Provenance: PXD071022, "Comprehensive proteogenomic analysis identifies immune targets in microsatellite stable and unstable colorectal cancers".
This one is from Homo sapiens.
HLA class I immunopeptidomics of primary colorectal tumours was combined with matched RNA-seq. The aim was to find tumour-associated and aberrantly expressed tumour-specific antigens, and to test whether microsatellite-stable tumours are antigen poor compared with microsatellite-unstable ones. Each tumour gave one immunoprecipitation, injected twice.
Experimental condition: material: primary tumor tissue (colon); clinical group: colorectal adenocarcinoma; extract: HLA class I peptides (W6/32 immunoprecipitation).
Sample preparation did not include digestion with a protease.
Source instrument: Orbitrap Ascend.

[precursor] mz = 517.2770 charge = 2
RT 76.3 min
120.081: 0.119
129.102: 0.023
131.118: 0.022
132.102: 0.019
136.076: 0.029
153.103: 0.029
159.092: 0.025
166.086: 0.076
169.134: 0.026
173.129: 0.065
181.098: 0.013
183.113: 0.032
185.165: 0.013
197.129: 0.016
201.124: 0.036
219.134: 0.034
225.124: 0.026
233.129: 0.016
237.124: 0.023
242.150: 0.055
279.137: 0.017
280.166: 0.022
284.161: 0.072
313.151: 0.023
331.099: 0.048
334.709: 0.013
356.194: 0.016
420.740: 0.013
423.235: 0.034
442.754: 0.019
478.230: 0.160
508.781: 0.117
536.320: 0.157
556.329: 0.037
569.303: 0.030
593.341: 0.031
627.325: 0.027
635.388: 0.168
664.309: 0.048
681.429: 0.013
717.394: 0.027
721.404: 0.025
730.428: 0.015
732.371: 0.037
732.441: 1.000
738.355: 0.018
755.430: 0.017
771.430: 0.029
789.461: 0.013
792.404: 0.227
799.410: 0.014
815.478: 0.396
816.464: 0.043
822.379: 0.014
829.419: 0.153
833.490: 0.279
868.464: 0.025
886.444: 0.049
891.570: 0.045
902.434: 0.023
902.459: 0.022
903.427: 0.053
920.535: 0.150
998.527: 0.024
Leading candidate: IQKWPGSAF
Confidence: near certain
Modifications: none; Elemental formula: C50H72N12O12; Calculated mass: 1032.5393 Da; Precursor error: +0.2 ppm; Matched intensity: 19%; Bond coverage: 5 of 8; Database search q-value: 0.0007; Protein match: Neurobeachin-like protein 1 (NBEAL1, Q6ZS30); Organism: Homo sapiens; Measured neutral mass: 1032.539 Da
Fragment assignments:
| m/z | ion |
|---|---|
| 166.09 | y1 |
| 237.12 | y2 |
| 478.23 | y5 |
| 664.31 | y6 |
| 792.40 | y7 |
| 242.15 | b2 |
| 556.33 | b4 |
| 868.46 | b8 |
| 902.46 | y8-H2O |
| 225.12 | b2-NH3 |
| 313.15 | int PGSA |
| 120.08 | immonium F |
| 159.09 | immonium W |
Probable co-eluting peptide: FGPYNVSHL/2 at m/z 517.26, with y1 132.10, y3 356.19, y5 569.30, y6 732.37, y7 829.42, y8 886.44